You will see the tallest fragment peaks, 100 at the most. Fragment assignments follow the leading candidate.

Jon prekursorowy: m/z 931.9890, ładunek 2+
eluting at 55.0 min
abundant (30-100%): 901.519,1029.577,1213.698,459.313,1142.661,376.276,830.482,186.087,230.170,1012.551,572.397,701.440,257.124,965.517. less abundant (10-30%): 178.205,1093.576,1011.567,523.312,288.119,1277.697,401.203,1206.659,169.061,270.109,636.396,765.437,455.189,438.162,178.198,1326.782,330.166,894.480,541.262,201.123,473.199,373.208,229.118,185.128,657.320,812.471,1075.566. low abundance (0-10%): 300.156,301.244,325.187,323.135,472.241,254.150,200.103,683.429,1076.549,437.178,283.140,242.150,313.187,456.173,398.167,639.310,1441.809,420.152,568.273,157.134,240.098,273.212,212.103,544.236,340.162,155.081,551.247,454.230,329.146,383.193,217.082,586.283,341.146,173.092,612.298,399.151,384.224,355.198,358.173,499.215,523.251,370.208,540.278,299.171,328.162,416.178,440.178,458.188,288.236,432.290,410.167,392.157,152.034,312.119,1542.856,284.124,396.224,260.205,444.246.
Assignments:
m/z 376.276: y1 +K[TMT6plex]
m/z 523.312: y2 +M[Oxidation]
m/z 636.396: y3 +I
m/z 765.437: y4 +E
m/z 894.480: y5 +E
m/z 965.517: y6 +A
m/z 1093.576: y7 +Q
m/z 1206.659: y8 +I
m/z 1277.697: y9 +A
m/z 186.087: b2 +GQ
m/z 257.124: b3 +A
m/z 358.173: b4 +T
m/z 473.199: b5 +D
m/z 586.283: b6 +I
m/z 657.320: b7 +A
m/z 459.313: y2-CH4SO
m/z 572.397: y3-CH4SO
m/z 701.440: y4-CH4SO
m/z 830.482: y5-CH4SO
m/z 901.519: y6-CH4SO
m/z 1029.577: y7-CH4SO
m/z 1075.566: y7-H2O
m/z 1076.549: y7-NH3
m/z 1142.661: y8-CH4SO
m/z 1213.698: y9-CH4SO
m/z 1326.782: y10-CH4SO
m/z 1441.809: y11-CH4SO
m/z 1542.856: y12-CH4SO
m/z 169.061: b2-NH3
m/z 240.098: b3-NH3
m/z 340.162: b4-H2O
m/z 341.146: b4-NH3
m/z 455.189: b5-H2O
m/z 456.173: b5-NH3
m/z 568.273: b6-H2O
m/z 639.310: b7-H2O
m/z 270.109: internal-ATD-H2O
m/z 288.119: internal-ATD
m/z 300.156: internal-DIA
m/z 313.187: internal-AIQ
m/z 329.146: internal-QAE
m/z 330.166: internal-TDI
m/z 384.224: internal-AIQA
m/z 401.203: internal-ATDI
m/z 416.178: internal-QATD
m/z 458.188: internal-QAEE
m/z 230.170: intact tag
Best match: GQATDIAIQAEEIM[Oxidation]K[TMT6plex], probability 0.99
Monoisotopic mass: 1861.9658 Da | Intensity explained: 71% | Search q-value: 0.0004 | Taxon: Mus musculus

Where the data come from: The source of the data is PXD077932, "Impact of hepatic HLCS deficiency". Sample species: Mus musculus. Sample details: run type: fraction series; material: liver; genotype: Hlcs floxed; time: 24 h fasted; tmt mix: eGFP-injected control and iCre-injected Hlcs liver knockout; fraction: 8. Enzyme: trypsin. Measured on Orbitrap Fusion Lumos (HCD).